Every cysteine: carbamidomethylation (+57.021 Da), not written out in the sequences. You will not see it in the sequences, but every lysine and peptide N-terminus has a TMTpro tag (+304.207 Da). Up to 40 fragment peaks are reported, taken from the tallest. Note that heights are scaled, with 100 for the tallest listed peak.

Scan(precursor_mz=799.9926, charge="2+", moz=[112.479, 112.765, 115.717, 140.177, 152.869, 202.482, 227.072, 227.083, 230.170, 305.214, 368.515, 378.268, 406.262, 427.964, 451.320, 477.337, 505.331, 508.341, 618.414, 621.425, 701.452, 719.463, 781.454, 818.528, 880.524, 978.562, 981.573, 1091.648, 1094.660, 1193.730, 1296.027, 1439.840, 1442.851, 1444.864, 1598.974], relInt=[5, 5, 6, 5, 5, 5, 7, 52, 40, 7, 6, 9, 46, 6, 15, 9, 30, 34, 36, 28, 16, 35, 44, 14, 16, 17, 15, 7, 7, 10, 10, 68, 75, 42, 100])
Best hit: TVLTVCLGK (confidence 99%)
PTMs: only the fixed ones | Error: -1.0 ppm | Bond coverage: 8 of 8
Ion assignments: 451.32 = y1 +K; 508.34 = y2 +G; 621.43 = y3 +L; 781.45 = y4 +C; 880.52 = y5 +V; 981.57 = y6 +T; 1094.66 = y7 +L; 1193.73 = y8 +V; 406.26 = b1 +T; 505.33 = b2 +V; 618.41 = b3 +L; 719.46 = b4 +T; 818.53 = b5 +V; 978.56 = b6 +C; 1091.65 = b7 +L; 701.45 = b4-H2O; 378.27 = a1; 477.34 = a2; 1598.97 = parent; 305.21 = cleaved tag

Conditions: The sample was digested using trypsin. Spectra were acquired on Orbitrap Exploris 480. The peak lists were processed by MaxQuant, which moves fragments of known charge to their 1+ m/z.